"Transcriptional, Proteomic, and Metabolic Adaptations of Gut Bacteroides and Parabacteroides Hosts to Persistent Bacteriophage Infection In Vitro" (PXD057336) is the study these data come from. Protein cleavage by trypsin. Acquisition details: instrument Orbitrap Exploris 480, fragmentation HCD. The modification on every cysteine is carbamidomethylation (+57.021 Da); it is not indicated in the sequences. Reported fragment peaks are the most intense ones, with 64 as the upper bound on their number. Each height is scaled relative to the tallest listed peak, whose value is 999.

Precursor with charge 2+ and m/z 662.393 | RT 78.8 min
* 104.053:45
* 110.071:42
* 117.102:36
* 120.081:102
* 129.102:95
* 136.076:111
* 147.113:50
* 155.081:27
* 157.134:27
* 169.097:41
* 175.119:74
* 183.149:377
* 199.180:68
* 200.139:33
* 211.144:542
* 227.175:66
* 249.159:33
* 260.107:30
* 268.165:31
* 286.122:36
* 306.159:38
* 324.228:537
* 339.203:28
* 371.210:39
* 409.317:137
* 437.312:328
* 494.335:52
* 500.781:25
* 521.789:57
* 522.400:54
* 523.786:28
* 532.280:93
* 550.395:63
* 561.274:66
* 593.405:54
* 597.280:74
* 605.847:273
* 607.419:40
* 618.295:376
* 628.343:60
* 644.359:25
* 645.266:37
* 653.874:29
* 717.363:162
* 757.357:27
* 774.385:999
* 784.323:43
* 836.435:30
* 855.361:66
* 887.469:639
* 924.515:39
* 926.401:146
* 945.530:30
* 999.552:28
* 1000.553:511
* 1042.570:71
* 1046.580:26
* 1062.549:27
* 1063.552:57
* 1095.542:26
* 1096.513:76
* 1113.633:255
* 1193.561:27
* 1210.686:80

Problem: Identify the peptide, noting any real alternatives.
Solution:
  IPILLGVGGNNTR (prob. 0.99)

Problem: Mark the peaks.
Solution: y8 = 774.39, y9 = 887.47, b2 = 211.14, b3 = 324.23, y10 = 1000.55, a2 = 183.15, y6 = 618.30, b4 = 437.31, y12^2+ = 605.85, y11 = 1113.63, y7 = 717.36, a4 = 409.32, y12 = 1210.69, y1 = 175.12, internal IL-CO = 199.18, internal IL = 227.18, y5 = 561.27, b5 = 550.40, a5 = 522.40, internal PILLGV = 593.41, internal PILLG = 494.34, b6 = 607.42, precursor-NH3^2+ = 653.87, y8-NH3 = 757.36, y10^2+ = 500.78
Looks chimeric with: MPGIAAFSDEMR/2 at m/z 662.80, with b3 = 286.12, y2 = 306.16, y6 = 784.32, y7 = 855.36, y8 = 926.40, y10 = 1096.51, y11 = 1193.56